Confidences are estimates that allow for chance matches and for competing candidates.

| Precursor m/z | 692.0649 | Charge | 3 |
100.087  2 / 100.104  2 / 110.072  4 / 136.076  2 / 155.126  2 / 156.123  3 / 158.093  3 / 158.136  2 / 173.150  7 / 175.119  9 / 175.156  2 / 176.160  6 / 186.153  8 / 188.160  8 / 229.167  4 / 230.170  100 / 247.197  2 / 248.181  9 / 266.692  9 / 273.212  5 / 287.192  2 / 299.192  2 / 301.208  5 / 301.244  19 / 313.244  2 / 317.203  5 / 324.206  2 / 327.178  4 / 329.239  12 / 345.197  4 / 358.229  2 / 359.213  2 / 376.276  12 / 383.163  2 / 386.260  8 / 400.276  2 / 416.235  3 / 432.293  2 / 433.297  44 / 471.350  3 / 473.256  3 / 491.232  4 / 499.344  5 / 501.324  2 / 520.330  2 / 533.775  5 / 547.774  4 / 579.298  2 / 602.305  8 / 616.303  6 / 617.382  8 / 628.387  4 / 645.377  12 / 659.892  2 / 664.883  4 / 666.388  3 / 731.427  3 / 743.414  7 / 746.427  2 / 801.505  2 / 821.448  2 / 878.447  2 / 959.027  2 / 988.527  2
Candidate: [TMT6plex]-VGLEDNNK[TMT6plex]TPDGK[TMT6plex] (confidence 99%)
Calculated monoisotopic mass: 2073.1675 Da
From protein: 3-keto-5-aminohexanoate cleavage enzyme (EMIHUDRAFT_108586, R1G3F2)
Location: 292-304
Organism: Emiliania huxleyi
Residues whose order the peaks leave open: N6-K8, P10-D11
What each peak is: [(376.276, "y1 +K[TMT6plex]"), (433.297, "y2 +G"), (645.377, "y4 +PD"), (746.427, "y5 +T"), (666.388, "y8^2 +NNK[TMT6plex]"), (329.239, "b1 +[TMT6plex]-V"), (386.260, "b2 +G"), (499.344, "b3 +L"), (628.387, "b4 +E"), (743.414, "b5 +D"), (664.883, "b8^2 +NNK[TMT6plex]"), (821.448, "b11^2 +TPD"), (301.244, "a1"), (471.350, "a3"), (230.170, "cleaved tag")]

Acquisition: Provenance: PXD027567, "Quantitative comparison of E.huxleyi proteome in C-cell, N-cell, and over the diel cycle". The sample was prepared from Emiliania huxleyi. Cells sonicated in SDS buffer, FASP/on-filter tryptic digest, TMT labelling, C18 desalting; nanoLC (EASY-nLC 1000, C18, 4 h gradient) on Q Exactive HF. Digestion enzyme: trypsin. Mass spectrometer: Q Exactive HF. Fragmentation method: HCD.